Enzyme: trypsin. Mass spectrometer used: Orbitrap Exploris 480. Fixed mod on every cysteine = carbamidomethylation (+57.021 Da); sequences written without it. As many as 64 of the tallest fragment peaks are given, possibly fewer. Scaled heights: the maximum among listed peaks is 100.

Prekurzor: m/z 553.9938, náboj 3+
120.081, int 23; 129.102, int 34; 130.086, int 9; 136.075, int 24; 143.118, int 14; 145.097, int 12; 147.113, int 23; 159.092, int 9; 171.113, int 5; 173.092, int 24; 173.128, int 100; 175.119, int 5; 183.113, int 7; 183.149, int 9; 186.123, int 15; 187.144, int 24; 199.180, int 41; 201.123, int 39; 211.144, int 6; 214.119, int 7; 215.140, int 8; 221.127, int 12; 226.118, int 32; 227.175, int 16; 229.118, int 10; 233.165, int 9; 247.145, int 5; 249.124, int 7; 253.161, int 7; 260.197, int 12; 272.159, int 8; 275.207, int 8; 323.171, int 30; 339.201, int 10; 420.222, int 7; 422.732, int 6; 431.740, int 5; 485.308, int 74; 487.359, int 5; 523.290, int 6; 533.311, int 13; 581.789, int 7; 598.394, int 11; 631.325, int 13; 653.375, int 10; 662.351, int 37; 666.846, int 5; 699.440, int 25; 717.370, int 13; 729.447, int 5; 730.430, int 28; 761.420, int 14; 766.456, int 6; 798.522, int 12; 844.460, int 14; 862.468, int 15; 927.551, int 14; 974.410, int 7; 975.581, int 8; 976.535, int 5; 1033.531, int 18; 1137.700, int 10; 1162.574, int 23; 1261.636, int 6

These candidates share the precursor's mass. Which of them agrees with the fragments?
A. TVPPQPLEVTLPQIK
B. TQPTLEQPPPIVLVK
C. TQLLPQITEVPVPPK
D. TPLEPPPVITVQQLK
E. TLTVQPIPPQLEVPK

A, TVPPQPLEVTLPQIK. Totals of matched b and y ions: 11 for A, 1 for B, 2 for C, 2 for D and 2 for E.

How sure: almost certain, 99%
Annotated peaks: 129.102 [y1-H2O]; 130.086 [y1-NH3]; 147.113 [y1]; 173.128 [a2]; 183.113 [b2-H2O]; 201.123 [b2]; 260.197 [y2]; 323.171 [int(PPQ)]; 339.201 [int(QPL)]; 420.222 [int(PPQP)]; 485.308 [y4]; 523.290 [b5]; 533.311 [int(PPQPL)]; 598.394 [y5]; 662.351 [int(PPQPLE)]; 699.440 [y6]; 730.430 [y13²⁺]; 844.460 [b8-H2O]; 862.468 [b8]; 927.551 [y8]; 1137.700 [y10]